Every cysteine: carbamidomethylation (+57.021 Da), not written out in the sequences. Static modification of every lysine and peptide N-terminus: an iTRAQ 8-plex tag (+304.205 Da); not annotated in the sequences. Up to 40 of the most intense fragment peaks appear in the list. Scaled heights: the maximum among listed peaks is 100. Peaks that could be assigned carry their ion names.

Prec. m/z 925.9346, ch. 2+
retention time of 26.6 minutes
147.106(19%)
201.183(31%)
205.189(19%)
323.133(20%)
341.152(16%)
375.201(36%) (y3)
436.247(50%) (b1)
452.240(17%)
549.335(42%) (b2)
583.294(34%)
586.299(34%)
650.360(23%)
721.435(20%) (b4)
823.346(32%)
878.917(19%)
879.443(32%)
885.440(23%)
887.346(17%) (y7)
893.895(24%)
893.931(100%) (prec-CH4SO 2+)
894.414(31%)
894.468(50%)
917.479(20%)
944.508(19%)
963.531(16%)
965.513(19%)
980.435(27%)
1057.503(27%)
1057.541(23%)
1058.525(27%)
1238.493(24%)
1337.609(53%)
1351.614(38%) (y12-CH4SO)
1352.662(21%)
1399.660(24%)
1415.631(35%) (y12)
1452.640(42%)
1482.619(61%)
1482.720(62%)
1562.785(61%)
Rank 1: MLTAQDM[Oxidation]SYDEAR
Est. probability: 0.90
Modifications: oxidation on M7
Intensity explained: 26%
Backbone bonds with an ion: 5 of 12
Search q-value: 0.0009
Precursor neutral mass: 1849.855 Da

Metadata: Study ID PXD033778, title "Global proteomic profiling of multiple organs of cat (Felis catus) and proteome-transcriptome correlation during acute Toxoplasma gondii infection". Material from Felis catus was analysed. Sample details: time: 7 days post-infection. Protein digestion was performed with trypsin. Spectrometer: TripleTOF 5600.